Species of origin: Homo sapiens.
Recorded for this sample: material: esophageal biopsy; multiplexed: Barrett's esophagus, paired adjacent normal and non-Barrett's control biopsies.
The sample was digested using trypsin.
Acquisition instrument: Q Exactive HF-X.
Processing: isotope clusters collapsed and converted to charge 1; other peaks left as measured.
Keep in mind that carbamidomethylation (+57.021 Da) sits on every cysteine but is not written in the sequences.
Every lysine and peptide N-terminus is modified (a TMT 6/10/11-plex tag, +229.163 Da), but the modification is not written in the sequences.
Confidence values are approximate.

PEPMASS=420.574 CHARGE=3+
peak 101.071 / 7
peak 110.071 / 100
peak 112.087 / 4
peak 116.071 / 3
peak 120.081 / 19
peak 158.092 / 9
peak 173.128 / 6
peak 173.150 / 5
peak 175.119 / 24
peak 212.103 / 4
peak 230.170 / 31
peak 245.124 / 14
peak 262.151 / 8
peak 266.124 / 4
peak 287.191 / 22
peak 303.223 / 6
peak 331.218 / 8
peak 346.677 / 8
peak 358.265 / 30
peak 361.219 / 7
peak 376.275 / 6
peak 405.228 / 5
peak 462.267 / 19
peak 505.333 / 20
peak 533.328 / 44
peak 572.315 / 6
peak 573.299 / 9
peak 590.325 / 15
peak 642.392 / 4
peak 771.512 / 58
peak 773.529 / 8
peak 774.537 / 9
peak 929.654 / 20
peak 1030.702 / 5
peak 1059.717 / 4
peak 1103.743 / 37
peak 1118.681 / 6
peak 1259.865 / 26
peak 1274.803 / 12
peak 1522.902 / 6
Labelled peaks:
y1+	175.119
y2+	262.151
y3+	361.219
y4+	462.267
y5+	590.325
b1+	287.191
b3+	533.328
y1-NH3+	158.092
y2-NH3+	245.124
y5-H2O+	572.315
y5-NH3+	573.299
a2+	358.265
a3+	505.333
internal HQ	266.124
Imm-Q	101.071
Imm-H	110.071
Imm-R-NH3	112.087
Imm-F	120.081
cleaved tag	230.170
Candidates:
#1 GVFHQTVSR [almost certain, 99%]
Modifications: only the fixed ones
Formula: C53[13C]4H91N16[15N]O15
Calculated mass: 1258.6985 Da
Intensity explained: 61%
Backbone bonds with an ion: 7 of 8
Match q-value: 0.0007
Organism: Homo sapiens
Precursor neutral mass: 1258.700 Da